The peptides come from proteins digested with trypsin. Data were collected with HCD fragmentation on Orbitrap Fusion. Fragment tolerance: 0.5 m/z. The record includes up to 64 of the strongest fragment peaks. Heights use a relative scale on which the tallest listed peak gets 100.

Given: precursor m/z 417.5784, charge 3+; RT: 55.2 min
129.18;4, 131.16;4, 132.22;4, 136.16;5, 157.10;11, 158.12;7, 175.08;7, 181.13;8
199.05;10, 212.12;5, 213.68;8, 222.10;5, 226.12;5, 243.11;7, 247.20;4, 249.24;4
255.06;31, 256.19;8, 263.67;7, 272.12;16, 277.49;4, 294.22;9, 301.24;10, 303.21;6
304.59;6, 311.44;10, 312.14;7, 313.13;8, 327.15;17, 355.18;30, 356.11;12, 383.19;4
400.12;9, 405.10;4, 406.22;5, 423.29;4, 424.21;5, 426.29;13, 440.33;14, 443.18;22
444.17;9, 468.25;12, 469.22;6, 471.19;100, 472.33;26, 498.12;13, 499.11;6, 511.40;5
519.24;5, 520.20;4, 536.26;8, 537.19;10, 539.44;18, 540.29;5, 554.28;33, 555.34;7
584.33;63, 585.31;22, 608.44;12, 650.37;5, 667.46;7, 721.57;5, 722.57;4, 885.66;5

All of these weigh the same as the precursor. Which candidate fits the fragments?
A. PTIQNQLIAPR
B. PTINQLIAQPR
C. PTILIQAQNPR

Best fit: B
b and y ions matched to peaks: 8 for A, 11 for B and 6 for C.

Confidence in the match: confident, 99%
Fragment matches: {"471.19": "y4", "584.33": "y5", "554.28": "b5", "255.06": "y2-NH3", "472.33": "y4 13C", "585.31": "y5 13C", "272.12": "y2", "426.29": "b4 or b8++", "157.10": "y1-H2O", "537.19": "b5-NH3", "199.05": "b2", "400.12": "y3", "294.22": "b3-H2O", "213.68": "b4++", "536.26": "b5-H2O", "181.13": "b2-H2O", "555.34": "b5 13C", "312.14": "b3", "175.08": "y1", "667.46": "b6", "383.19": "y3-NH3"}